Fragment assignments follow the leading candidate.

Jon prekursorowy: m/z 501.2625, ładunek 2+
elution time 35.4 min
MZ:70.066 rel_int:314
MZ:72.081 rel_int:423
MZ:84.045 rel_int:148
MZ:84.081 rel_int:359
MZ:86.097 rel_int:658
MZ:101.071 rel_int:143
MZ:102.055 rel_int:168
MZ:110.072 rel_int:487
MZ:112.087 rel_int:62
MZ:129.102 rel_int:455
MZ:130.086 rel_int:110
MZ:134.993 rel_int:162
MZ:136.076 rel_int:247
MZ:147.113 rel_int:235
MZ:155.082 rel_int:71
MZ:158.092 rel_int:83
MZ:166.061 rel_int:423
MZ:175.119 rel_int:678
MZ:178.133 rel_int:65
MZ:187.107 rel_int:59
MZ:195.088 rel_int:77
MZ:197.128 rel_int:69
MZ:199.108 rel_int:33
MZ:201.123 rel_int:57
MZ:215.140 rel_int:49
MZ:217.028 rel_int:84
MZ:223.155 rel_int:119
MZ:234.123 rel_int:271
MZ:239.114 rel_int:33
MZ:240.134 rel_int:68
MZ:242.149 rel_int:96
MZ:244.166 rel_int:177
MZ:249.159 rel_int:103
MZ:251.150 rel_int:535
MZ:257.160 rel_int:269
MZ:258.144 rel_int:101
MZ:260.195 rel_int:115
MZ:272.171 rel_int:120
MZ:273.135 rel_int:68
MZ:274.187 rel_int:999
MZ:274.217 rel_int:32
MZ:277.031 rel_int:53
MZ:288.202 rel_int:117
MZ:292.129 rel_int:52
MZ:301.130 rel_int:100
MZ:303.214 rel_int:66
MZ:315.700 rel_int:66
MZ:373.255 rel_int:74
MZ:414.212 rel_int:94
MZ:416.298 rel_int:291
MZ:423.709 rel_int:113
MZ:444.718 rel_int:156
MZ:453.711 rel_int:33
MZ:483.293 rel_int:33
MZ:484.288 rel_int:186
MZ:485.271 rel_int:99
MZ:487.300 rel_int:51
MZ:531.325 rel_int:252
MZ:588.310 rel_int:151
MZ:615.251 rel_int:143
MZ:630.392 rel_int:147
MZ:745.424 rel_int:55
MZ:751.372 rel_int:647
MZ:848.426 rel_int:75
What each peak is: 175.119 y1; 274.187 y2; 588.310 y5; 751.372 y6; 444.718 y7++; 251.150 b2; 414.212 b3; 158.092 y1-NH3; 257.160 y2-NH3; 223.155 a2; 273.135 internal-HY-CO; 292.129 internal-YQ; 301.130 internal-HY; 72.081 imm V; 84.045 imm Q-NH3; 86.097 imm L/I; 101.071 imm Q; 110.072 imm H; 112.087 imm R-NH3; 136.076 imm Y
Likeliest peptide: IHYQADVR 99%
PTMs: none | Chemical formula: C44H68N14O13 | Precursor mass error: +1.4 ppm | Matched intensity: 52% | Bond coverage: 5 of 7 | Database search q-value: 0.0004 | Stretches of unproven order: Q4-D6

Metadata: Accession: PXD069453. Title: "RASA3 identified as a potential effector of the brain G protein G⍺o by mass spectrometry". Sampled organism(s): Mus musculus. Experimental condition: material: whole brain lysate immunoprecipitate; treatment: anti-Gαo IP, GDP; dose: 100 µM nucleotide; extract: gel plug in-gel tryptic digest. For digestion, trypsin was used. Data were collected on Q Exactive Plus.